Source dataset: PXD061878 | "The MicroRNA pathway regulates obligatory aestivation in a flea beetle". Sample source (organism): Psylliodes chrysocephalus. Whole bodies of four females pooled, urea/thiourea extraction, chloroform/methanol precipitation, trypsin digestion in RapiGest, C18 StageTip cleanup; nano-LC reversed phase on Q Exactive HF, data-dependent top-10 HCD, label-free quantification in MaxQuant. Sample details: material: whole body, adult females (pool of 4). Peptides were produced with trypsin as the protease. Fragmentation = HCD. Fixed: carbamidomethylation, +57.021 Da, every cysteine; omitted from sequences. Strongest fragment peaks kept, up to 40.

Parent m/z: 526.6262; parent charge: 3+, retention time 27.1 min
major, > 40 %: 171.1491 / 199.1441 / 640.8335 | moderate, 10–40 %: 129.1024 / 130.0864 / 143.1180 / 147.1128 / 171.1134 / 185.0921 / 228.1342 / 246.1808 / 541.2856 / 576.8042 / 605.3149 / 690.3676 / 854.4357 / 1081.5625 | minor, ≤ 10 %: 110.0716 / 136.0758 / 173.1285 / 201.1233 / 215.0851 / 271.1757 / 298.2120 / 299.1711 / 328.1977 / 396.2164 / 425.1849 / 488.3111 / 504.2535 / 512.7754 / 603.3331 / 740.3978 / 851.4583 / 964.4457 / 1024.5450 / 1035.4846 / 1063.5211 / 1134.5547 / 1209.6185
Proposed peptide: VVVAGAGGINHDELVK
Match confidence: very strong, 99%
Modified residues: none
Calculated monoisotopic mass: 1576.8573 Da
Error: -0.3 ppm
Bonds covered: 12 of 15
Protein's organism: Psylliodes chrysocephalus
Precursor neutral mass: 1576.857 Da
Residues whose order the peaks leave open: G8-I9, E13-L14
Peak annotations: imm. H at 110.0716; y1-H2O at 129.1024; y1-NH3 at 130.0864; int VA-CO at 143.1180; y1 at 147.1128; int VA at 171.1134; a2 at 171.1491; b2 at 199.1441; int IN at 228.1342; y2 at 246.1808; b3 at 298.2120; int VAGA at 299.1711; y4 at 488.3111; y9^2+ at 512.7754; y10^2+ at 541.2856; y11^2+ at 576.8042; y5 at 603.3331; y12^2+ at 605.3149; y13^2+ at 640.8335; y14^2+ at 690.3676; y6 at 740.3978; y7 at 854.4357; y9 at 1024.5450; y10 at 1081.5625; y12 at 1209.6185